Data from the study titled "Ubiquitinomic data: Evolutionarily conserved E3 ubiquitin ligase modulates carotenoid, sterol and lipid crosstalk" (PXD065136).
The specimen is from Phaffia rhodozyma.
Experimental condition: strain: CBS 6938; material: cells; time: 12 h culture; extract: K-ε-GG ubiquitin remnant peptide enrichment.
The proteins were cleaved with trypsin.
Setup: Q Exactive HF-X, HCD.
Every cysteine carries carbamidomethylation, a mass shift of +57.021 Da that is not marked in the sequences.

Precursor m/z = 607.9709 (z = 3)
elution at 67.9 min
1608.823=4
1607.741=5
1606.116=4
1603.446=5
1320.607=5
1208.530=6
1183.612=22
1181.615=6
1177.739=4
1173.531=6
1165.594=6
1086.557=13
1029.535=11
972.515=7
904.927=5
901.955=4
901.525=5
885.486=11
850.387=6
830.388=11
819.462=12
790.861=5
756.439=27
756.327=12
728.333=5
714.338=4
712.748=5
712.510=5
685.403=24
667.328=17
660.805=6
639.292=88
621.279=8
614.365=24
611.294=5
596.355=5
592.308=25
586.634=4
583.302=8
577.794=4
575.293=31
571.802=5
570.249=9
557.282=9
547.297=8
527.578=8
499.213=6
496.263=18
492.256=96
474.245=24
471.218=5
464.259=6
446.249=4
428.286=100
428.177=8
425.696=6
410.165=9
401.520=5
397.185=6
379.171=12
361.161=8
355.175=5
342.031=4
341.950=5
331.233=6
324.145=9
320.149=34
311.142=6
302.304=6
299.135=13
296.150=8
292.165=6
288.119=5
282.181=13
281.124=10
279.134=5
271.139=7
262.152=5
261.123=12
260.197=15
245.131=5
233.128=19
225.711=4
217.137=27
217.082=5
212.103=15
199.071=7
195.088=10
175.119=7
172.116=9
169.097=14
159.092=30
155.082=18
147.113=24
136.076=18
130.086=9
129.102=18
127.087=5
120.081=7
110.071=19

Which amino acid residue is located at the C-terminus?
Residue: lysine (K).

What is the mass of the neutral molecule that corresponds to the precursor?
1820.891 Da, obtained as 3 × (m/z − 1.00728).

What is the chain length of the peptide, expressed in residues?
Its length is 18 residues.

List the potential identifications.
HGPSLM(+15.99)PGGSEAAWPAIK
How sure: confident
Alternative assignments: none

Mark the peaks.
m/z 428.286: y4
m/z 492.256: b5
m/z 639.292: b6
m/z 320.149: b6^2
m/z 575.293: b6-64
m/z 159.092: W immonium
m/z 756.439: y7
m/z 592.308: y12^2
m/z 474.245: b5-18
m/z 685.403: y6
m/z 614.365: y5
m/z 147.113: y1
m/z 1183.612: y12
m/z 110.071: H immonium
m/z 129.102: y1-18
m/z 155.082: int. GP
m/z 260.197: y2
m/z 212.103: int. PGG
m/z 169.097: int. PA
m/z 299.135: int. PGGS
m/z 282.181: int. PAI
m/z 1086.557: y11
m/z 379.171: b4
m/z 885.486: y8
m/z 1029.535: y10
m/z 195.088: b2
m/z 130.086: y1-17
m/z 583.302: y12-18^2
m/z 621.279: b6-18
m/z 428.177: int. PGGSE
m/z 361.161: b4-18
m/z 972.515: y9
m/z 199.071: int. SE-18
m/z 397.185: b8^2
m/z 1165.594: y12-18
m/z 331.233: y3
m/z 499.213: int. PGGSEA
m/z 425.696: b9^2
m/z 1208.530: b13
m/z 850.387: b9
m/z 464.259: a5
m/z 311.142: b6-18^2
m/z 127.087: int. GP-28
m/z 355.175: int. AWP
m/z 217.082: int. SE
m/z 611.294: a6
m/z 288.119: int. SEA
m/z 586.634: prec-64^3

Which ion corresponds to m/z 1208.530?
Identity of m/z 1208.530: b13 - the first 13 residues (HGPSLMPGGSEAA), charge 1+.

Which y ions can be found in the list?
y1, y2, y3, y4, y5, y6, y7, y8, y9, y10, y11 and y12.

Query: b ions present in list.
b2, b4, b5, b6, b8, b9 and b13.

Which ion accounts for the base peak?
The peak at m/z 428.286 is the ion y4, which here means the last 4 residues (PAIK), charge 1+.